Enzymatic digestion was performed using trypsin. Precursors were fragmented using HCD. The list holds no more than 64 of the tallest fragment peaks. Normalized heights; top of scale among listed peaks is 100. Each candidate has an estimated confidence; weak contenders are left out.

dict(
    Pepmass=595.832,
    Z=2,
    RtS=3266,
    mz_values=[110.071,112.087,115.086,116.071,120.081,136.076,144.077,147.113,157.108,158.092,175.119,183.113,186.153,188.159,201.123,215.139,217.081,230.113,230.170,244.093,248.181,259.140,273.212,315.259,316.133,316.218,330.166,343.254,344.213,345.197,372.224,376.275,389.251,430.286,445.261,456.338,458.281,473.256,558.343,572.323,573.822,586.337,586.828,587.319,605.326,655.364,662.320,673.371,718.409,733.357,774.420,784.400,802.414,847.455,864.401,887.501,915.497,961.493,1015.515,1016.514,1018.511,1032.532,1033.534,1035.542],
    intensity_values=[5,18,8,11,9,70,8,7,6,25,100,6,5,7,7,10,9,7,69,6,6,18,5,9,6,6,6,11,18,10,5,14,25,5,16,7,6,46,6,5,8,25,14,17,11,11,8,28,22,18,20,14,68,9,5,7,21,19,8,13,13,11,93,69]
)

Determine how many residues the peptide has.
A total of 8 residues.

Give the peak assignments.
175.119 [y1 +R] | 389.251 [y3 +LT] | 605.326 [y5 +SE] | 718.409 [y6 +I] | 847.455 [y7 +E] | 344.213 [b1 +(tmt)-N] | 473.256 [b2 +E] | 586.337 [b3 +I] | 673.371 [b4 +S] | 802.414 [b5 +E] | 915.497 [b6 +L] | 157.108 [y1-H2O] | 158.092 [y1-NH3] | 259.140 [y2-NH3] | 372.224 [y3-NH3] | 655.364 [b4-H2O] | 784.400 [b5-H2O] | 316.218 [a1] | 445.261 [a2] | 558.343 [a3] | 774.420 [a5] | 887.501 [a6] | 586.828 [p-H2O++] | 587.319 [p-NH3++] | 183.113 [int(IS-H2O)] | 201.123 [int(IS)] | 215.139 [int(LT)] | 217.081 [int(SE)] | 330.166 [int(EIS)] | 112.087 [imm R-NH3] | 230.170 [tag ion]

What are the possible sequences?
1) (tmt)-NEISELTR (99%)

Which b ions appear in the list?
b1, b2, b3, b4, b5 and b6.